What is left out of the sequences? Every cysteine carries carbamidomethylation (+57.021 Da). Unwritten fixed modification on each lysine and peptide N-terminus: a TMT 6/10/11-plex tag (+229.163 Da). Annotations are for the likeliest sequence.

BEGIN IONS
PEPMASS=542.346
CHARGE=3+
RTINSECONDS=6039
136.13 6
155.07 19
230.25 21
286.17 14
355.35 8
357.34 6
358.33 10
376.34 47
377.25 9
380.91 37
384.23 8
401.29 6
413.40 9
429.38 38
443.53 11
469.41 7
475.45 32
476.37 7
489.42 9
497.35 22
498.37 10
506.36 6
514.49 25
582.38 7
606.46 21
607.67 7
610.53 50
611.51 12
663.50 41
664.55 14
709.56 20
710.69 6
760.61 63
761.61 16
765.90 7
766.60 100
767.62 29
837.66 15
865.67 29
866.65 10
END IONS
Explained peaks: 376.34 = y(1), 475.45 = y(2), 606.46 = y(3), 663.50 = y(4), 760.61 = y(5), 380.91 = y(5)^2, 384.23 = b(2), 497.35 = b(3), 610.53 = b(4), 709.56 = b(5), 355.35 = b(5)^2, 766.60 = b(6), 865.67 = b(7), 358.33 = y(1)-H2O, 469.41 = a(3), 377.25 = y(1) 13C, 476.37 = y(2) 13C, 498.37 = b(3) 13C, 611.51 = b(4) 13C, 664.55 = y(4) 13C, 710.69 = b(5) 13C, 761.61 = y(5) 13C, 767.62 = b(6) 13C, 866.65 = b(7) 13C
Sequence: PGLLVGVPGMVK
Estimated probability: 0.99
Other contenders: none
Mods: only the fixed ones
Theoretical neutral mass: 1624.0152 Da
Intensity explained: 75%
From protein: Glutathione hydrolase 7 (GGT7, Q9UJ14)
Species: Homo sapiens
Measured neutral mass: 1624.016 Da
Order not fixed by the main ion series: P1-G2

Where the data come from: The sample was obtained from Homo sapiens. Peptides were produced with trypsin as the protease. Peptides were fragmented with HCD and the spectra were recorded on Orbitrap Fusion. Low-resolution MS/MS; allow 0.5 m/z on fragment masses.